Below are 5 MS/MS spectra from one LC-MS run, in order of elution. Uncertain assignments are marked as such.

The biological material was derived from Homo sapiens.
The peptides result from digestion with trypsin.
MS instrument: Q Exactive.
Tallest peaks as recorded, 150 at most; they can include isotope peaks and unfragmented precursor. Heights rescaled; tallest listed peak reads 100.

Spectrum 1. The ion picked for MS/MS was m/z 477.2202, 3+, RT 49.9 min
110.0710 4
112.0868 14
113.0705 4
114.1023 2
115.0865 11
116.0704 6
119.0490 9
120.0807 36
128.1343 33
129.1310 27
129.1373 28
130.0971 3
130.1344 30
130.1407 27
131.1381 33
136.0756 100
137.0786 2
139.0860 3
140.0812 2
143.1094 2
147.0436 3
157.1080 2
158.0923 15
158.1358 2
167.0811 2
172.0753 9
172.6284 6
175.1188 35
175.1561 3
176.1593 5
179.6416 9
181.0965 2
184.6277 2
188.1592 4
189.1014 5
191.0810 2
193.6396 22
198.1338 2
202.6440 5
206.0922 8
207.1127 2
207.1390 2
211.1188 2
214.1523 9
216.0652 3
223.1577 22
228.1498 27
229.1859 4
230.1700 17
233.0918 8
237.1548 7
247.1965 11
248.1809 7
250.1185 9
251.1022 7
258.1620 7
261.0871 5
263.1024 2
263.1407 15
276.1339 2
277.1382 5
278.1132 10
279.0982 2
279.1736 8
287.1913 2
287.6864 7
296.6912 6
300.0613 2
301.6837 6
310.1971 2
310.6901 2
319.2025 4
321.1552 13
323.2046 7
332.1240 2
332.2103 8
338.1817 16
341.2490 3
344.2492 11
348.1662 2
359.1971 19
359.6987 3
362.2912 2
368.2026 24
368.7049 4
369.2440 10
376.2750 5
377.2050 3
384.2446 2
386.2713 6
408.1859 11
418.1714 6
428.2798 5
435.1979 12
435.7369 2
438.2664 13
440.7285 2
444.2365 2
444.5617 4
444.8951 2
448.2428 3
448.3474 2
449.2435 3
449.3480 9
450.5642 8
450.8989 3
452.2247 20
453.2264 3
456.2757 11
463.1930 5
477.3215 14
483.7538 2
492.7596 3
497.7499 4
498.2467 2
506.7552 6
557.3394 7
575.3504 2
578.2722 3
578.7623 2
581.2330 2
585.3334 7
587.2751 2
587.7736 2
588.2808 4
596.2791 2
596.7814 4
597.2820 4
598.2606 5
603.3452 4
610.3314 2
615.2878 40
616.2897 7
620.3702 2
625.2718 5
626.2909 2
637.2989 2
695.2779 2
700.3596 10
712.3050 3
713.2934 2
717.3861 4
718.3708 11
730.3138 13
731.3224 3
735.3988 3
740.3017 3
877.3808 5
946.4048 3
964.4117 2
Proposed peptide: [TMT6plex]-RS[Phospho]FDYNYR
Estimated probability: 99%
Elemental formula: C58[13C]4H90N16[15N]O20P; Precursor mass error: -0.2 ppm; Peptide ends: one end was not made by the enzyme
Explained peaks: immonium R-NH3 (112.0868), immonium F (120.0807), reporter ion (128.1343), reporter ion (129.1310), reporter ion (129.1373), reporter ion (130.1344), reporter ion (130.1407), reporter ion (131.1381), immonium Y (136.0756), immonium Y M+1 (137.0786), y1-H2O (157.1080), y1-NH3 (158.0923), y1 (175.1188), b1++ (193.6396), b2-H3PO4++ (228.1498), tag ion (230.1700), int YN-CO (250.1185), int DY-CO (251.1022), int FD (263.1024), b2++ (277.1382), int YN (278.1132), int DY (279.0982), b3-H3PO4++ (301.6837), y2-NH3 (321.1552), y2 (338.1817), b4-H3PO4++ (359.1971), b4-H3PO4++ M+1 (359.6987), b1 (386.2713), b4++ (408.1859), y3-NH3 (435.1979), b5-H3PO4++ (440.7285), precursor-H3PO4+++ (444.5617), precursor-H3PO4+++ M+1 (444.8951), y3 (452.2247), y3 M+1 (453.2264), b6-H3PO4++ (497.7499), b6-H3PO4++ M+1 (498.2467), y4-NH3 (598.2606), y4 (615.2878), y4 M+1 (616.2897), y5-H2O (712.3050), y5-NH3 (713.2934), b4-H3PO4 (717.3861), y5 (730.3138), y5 M+1 (731.3224), y6 (877.3808), y7-H3PO4 (946.4048)

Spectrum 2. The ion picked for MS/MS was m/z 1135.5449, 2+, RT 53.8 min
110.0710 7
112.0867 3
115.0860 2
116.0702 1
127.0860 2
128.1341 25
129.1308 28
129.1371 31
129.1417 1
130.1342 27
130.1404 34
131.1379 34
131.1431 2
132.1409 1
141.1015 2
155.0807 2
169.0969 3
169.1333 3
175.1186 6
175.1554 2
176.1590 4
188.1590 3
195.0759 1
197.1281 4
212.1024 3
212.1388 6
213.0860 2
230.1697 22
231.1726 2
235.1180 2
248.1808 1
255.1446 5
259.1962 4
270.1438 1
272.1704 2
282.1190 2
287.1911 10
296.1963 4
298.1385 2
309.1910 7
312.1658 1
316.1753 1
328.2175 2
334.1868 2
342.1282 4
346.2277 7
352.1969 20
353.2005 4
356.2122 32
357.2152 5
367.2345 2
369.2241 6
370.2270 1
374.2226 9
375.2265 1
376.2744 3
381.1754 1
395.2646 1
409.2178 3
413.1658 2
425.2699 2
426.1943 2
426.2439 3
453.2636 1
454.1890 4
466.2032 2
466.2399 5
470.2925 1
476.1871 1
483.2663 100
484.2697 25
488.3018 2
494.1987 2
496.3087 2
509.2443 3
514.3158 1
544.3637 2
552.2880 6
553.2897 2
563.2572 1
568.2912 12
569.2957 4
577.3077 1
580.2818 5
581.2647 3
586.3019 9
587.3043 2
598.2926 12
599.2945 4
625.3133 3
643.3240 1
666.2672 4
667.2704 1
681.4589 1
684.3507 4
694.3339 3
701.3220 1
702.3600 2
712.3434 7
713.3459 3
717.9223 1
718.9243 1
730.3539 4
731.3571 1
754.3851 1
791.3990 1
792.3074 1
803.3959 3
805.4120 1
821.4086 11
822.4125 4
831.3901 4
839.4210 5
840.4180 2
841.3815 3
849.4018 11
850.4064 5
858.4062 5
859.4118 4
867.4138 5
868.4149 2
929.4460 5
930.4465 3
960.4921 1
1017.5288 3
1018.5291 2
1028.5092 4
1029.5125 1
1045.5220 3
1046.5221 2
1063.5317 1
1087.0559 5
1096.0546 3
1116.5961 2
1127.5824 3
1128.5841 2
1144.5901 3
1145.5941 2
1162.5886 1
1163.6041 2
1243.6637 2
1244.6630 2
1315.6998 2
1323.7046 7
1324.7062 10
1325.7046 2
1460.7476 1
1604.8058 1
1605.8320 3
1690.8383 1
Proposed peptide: [TMT6plex]-GSPDGSHPVVVAPY[Phospho]N[Deamidated]GGPPR
Estimated probability: 90%
Elemental formula: C94[13C]4H150N26[15N]O33P; Precursor mass error: +0.9 ppm
Explained peaks: immonium H (110.0710), immonium R-NH3 (112.0867), int GP-CO (127.0860), reporter ion (128.1341), reporter ion (129.1308), reporter ion (129.1371), reporter ion (129.1417), reporter ion (130.1342), reporter ion (130.1404), reporter ion (131.1379), reporter ion (131.1431), reporter ion M+1 (132.1409), int AP-CO (141.1015), int GP (155.0807), int AP (169.0969), int PV-CO (169.1333), y1 (175.1186), int PV (197.1281), int GGP (212.1024), int PD (213.0860), tag ion (230.1697), tag ion M+1 (231.1726), int HP (235.1180), y2-NH3 (255.1446), a1 (259.1962), y2 (272.1704), int GSH (282.1190), b1 (287.1911), int PVV (296.1963), int HPV (334.1868), a2 (346.2277), y3-NH3 (352.1969), y3-NH3 M+1 (353.2005), b2-H2O (356.2122), b2-H2O M+1 (357.2152), int VVAP (367.2345), y3 (369.2241), y3 M+1 (370.2270), b2 (374.2226), b2 M+1 (375.2265), int PVVV (395.2646), y4-NH3 (409.2178), y4 (426.2439), b3-H2O (453.2636), y5-NH3 (466.2399), y5 (483.2663), y5 M+1 (484.2697), int PDGSH (494.1987), b4-H2O (568.2912), b4-H2O M+1 (569.2957), y6-NH3 (581.2647), b4 (586.3019), b4 M+1 (587.3043), y6 (598.2926), y6 M+1 (599.2945), b5-H2O (625.3133), b5 (643.3240), a6 (702.3600), b6-H2O (712.3434), b6-H2O M+1 (713.3459), b6 (730.3539), b6 M+1 (731.3571), a7 (839.4210), a7 M+1 (840.4180), b7-H2O (849.4018), b7-H2O M+1 (850.4064), b7 (867.4138), b7 M+1 (868.4149), b9-H2O (1045.5220), b9-H2O M+1 (1046.5221), b9 (1063.5317), b10-H2O (1144.5901), b10-H2O M+1 (1145.5941), b11-H2O (1243.6637), b11-H2O M+1 (1244.6630)

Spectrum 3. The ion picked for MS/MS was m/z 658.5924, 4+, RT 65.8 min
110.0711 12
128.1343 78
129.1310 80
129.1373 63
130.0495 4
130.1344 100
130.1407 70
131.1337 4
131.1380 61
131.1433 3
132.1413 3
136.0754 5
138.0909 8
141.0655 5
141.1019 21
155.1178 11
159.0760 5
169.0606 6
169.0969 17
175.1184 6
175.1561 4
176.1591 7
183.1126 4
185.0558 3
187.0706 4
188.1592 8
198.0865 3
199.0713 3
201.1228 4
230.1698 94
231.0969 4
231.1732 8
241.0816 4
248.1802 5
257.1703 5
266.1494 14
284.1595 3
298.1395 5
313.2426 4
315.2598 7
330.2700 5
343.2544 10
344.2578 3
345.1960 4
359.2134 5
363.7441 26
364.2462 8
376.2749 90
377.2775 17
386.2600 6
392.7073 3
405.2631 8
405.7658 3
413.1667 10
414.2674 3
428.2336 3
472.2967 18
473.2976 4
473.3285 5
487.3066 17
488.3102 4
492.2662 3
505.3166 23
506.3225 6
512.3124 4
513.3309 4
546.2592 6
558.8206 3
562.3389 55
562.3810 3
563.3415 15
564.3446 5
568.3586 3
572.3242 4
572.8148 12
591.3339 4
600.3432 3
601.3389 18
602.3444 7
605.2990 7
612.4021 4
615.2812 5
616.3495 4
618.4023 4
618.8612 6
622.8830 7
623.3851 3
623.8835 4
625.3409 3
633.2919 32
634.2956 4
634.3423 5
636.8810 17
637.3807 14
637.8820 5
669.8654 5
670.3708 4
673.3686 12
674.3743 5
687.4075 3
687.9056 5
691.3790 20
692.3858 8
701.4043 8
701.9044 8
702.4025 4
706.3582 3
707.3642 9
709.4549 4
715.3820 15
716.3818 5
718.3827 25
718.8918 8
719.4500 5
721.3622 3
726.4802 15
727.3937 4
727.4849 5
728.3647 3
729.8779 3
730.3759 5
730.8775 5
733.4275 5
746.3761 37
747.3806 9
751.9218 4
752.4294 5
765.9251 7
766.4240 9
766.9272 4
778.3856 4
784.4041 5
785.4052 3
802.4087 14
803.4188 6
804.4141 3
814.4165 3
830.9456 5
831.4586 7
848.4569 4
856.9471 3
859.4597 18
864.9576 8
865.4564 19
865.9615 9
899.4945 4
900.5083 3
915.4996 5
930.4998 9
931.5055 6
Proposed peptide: [TMT6plex]-IEENSLK[TMT6plex]EEES[Phospho]IEGEK[TMT6plex] as its M+1 isotope
Estimated probability: 99%
Elemental formula: C101[13C]12H188N22[15N]3O43P; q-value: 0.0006
Explained peaks: reporter ion (128.1343), reporter ion (129.1310), reporter ion (129.1373), reporter ion (130.1344), reporter ion (130.1407), reporter ion (131.1337), reporter ion (131.1380), reporter ion (131.1433), reporter ion M+1 (132.1413), tag ion (230.1698), tag ion M+1 (231.1732), a1 (315.2598), b1 (343.2544), b1 M+1 (344.2578), y1 (376.2749), y1 M+1 (377.2775), b2 (472.2967), b2 M+1 (473.2976), y2-H2O (487.3066), y2-H2O M+1 (488.3102), y2 (505.3166), y2 M+1 (506.3225), y3 (562.3389), y3 M+1 (563.3415), y3 M+2 (564.3446), b3 (601.3389), b3 M+1 (602.3444), y8++ (615.2812), int K[TMT6plex]EE (616.3495), b7++ (636.8810), b7++ M+1 (637.3807), b7++ M+2 (637.8820), y4-H2O (673.3686), y4-H2O M+1 (674.3743), y4 (691.3790), y4 M+1 (692.3858), b8++ (701.4043), b8++ M+1 (701.9044), b8++ M+2 (702.4025), b4 (715.3820), b4 M+1 (716.3818), b9++ (765.9251), b9++ M+1 (766.4240), b9++ M+2 (766.9272), b5-H2O (784.4041), b5-H2O M+1 (785.4052), b5 (802.4087), b5 M+1 (803.4188), b11-H3PO4++ (864.9576), b11-H3PO4++ M+1 (865.4564), b11-H3PO4++ M+2 (865.9615), b6 (915.4996)

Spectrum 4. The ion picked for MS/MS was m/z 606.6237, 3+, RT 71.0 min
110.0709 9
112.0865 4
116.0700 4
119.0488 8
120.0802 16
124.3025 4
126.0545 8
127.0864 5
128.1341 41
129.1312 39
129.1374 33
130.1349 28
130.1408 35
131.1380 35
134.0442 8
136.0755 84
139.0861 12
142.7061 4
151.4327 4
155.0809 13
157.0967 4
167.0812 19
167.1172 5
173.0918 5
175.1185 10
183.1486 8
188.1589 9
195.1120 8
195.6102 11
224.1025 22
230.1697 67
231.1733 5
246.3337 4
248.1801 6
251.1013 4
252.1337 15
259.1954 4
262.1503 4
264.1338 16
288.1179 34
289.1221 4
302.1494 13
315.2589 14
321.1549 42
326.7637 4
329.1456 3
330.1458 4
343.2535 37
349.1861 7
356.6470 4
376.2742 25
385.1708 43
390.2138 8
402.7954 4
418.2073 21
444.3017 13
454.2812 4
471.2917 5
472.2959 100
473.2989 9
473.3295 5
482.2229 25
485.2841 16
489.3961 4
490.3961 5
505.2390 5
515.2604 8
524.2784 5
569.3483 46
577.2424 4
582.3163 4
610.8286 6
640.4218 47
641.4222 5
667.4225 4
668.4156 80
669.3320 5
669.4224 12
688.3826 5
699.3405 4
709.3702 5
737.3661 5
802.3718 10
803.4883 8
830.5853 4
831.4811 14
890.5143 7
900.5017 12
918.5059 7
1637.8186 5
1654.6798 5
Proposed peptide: [TMT6plex]-LEPVYSPPGS[Phospho]PPPGD
Estimated probability: 90%
Also possible: [TMT6plex]-LEPVYS[Phospho]PPGSPPPGD (5%)
Elemental formula: C77[13C]4H122N16[15N]O28P; Precursor mass error: +0.3 ppm; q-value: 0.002; Peptide ends: one end was not made by the enzyme
Explained peaks under the best match: int PG-CO (127.0864), reporter ion (128.1341), reporter ion (129.1312), reporter ion (129.1374), reporter ion (130.1349), reporter ion (130.1408), reporter ion (131.1380), y1 (134.0442), immonium Y (136.0755), int PG (155.0809), int PP-CO (167.1172), int PP (195.1120), tag ion (230.1697), tag ion M+1 (231.1733), int YS (251.1013), int PPG (252.1337), y3 (288.1179), y3 M+1 (289.1221), a1 (315.2589), b1 (343.2535), int PPPG (349.1861), y4 (385.1708), a2 (444.3017), b2-H2O (454.2812), b2 (472.2959), b2 M+1 (473.2989), y5 (482.2229), b3 (569.3483), a4 (640.4218), a4 M+1 (641.4222), b4 (668.4156), b4 M+1 (669.4224), y9-H3PO4 (802.3718), a5 (803.4883), b5 (831.4811), a6 (890.5143), b6-H2O (900.5017), b6 (918.5059)

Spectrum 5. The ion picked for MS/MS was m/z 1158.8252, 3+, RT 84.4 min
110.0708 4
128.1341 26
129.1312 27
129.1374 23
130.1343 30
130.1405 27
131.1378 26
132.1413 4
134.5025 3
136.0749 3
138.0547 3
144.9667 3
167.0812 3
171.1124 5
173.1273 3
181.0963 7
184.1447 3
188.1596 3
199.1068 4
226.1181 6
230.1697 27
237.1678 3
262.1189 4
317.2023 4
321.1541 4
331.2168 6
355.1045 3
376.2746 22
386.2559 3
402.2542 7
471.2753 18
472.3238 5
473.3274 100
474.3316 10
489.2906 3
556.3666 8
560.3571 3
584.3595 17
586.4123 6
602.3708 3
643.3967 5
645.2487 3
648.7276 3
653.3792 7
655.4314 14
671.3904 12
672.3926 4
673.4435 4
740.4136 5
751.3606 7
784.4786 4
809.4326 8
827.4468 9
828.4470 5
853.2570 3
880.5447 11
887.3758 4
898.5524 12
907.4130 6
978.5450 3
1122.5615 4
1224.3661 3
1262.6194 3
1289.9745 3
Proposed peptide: [TMT6plex]-TASIS[Phospho]S[Phospho]S[Phospho]PSEGTPTVGSYGC[Carbamidomethyl]T[Phospho]PQSLPK[TMT6plex]
Estimated probability: 40%
Also possible: [TMT6plex]-TASIS[Phospho]SS[Phospho]PS[Phospho]EGTPTVGSYGC[Carbamidomethyl]T[Phospho]PQSLPK[TMT6plex] (10%); [TMT6plex]-TASIS[Phospho]S[Phospho]S[Phospho]PSEGT[Phospho]PTVGSYGC[Carbamidomethyl]TPQSLPK[TMT6plex] (5%); [TMT6plex]-TASIS[Phospho]S[Phospho]S[Phospho]PSEGTPTVGS[Phospho]YGC[Carbamidomethyl]TPQSLPK[TMT6plex] (5%)
Explained peaks under the best match: reporter ion (128.1341), reporter ion (129.1312), reporter ion (129.1374), reporter ion (130.1343), reporter ion (130.1405), reporter ion (131.1378), reporter ion M+1 (132.1413), immonium Y (136.0749), int TP-CO (171.1124), int TP-H2O (181.0963), int TP (199.1068), int PQ (226.1181), tag ion (230.1697), y2++ (237.1678), b1 (331.2168), y1 (376.2746), b2 (402.2542), b3-H2O (471.2753), y2 (473.3274), y2 M+1 (474.3316), b3 (489.2906), b4-H2O (584.3595), y3 (586.4123), b4 (602.3708), y4-H2O (655.4314), b5-H3PO4 (671.3904), b5-H3PO4 M+1 (672.3926), y4 (673.4435), b5-H2O (751.3606), y5-NH3 (784.4786), y6-H2O (880.5447), y6 (898.5524)